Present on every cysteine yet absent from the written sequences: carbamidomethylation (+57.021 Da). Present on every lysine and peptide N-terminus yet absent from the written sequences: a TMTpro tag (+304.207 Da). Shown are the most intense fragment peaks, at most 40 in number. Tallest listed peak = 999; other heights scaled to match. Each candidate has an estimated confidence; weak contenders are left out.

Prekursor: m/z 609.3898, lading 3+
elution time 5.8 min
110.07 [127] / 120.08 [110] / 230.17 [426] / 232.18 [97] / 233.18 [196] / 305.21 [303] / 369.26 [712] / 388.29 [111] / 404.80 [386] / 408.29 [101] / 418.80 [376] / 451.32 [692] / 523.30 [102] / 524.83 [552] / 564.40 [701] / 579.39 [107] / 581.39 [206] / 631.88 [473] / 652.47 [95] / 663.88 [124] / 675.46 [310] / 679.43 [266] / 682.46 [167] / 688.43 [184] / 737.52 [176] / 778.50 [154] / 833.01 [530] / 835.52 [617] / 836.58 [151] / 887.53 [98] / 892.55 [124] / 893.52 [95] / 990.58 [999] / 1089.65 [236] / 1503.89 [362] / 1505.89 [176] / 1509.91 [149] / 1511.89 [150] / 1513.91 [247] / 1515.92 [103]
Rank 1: KVPDVDIK
Match probability: 99%
Also possible: none found
Mods: only the fixed ones
Calculated monoisotopic mass: 1825.1495 Da
Precursor error: -1.0 ppm
Explained intensity: 54%
Bonds covered: 7 of 7
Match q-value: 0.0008
Measured neutral mass: 1825.148 Da
Residues the ladder does not order: none
Peak identities: 305.21 whole tag; 369.26 b1++; 418.80 b2++; 451.32 y1; 524.83 b4++; 564.40 y2; 631.88 b6++; 679.43 y3; 688.43 b7++; 737.52 b1; 778.50 y4; 836.58 b2; 893.52 y5; 990.58 y6; 1089.65 y7

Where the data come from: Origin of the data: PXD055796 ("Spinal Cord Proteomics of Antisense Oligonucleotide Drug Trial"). The sample originates from Homo sapiens. Sample details: run type: fraction series; material: spinal cord tissue; extract: high-pH reversed-phase peptide fraction; fraction: 05. The proteins underwent trypsin digestion. Data were collected with HCD fragmentation on Orbitrap Astral.